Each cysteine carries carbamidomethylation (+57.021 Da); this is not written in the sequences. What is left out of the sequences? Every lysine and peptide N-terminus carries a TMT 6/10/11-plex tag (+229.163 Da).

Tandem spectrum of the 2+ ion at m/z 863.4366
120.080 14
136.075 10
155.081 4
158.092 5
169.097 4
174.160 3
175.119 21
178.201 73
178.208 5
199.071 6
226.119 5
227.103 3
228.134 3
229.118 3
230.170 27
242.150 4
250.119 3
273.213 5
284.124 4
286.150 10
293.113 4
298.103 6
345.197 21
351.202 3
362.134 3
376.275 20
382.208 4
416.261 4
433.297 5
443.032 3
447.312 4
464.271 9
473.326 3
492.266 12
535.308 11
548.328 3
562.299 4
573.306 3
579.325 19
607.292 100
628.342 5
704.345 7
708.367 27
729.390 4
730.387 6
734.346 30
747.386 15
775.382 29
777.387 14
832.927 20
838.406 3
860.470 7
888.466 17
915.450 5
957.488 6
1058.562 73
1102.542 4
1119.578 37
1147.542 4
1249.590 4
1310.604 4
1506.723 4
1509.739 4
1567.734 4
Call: not identified

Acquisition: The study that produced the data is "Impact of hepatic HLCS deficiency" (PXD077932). This sample is of Mus musculus origin. The sample: run type: fraction series; material: liver; genotype: Hlcs floxed; time: 24 h fasted; tmt mix: eGFP-injected control and iCre-injected Hlcs liver knockout; fraction: 20. Enzymatic digestion was performed using trypsin. Fragmentation by HCD; spectra measured on Orbitrap Fusion Lumos.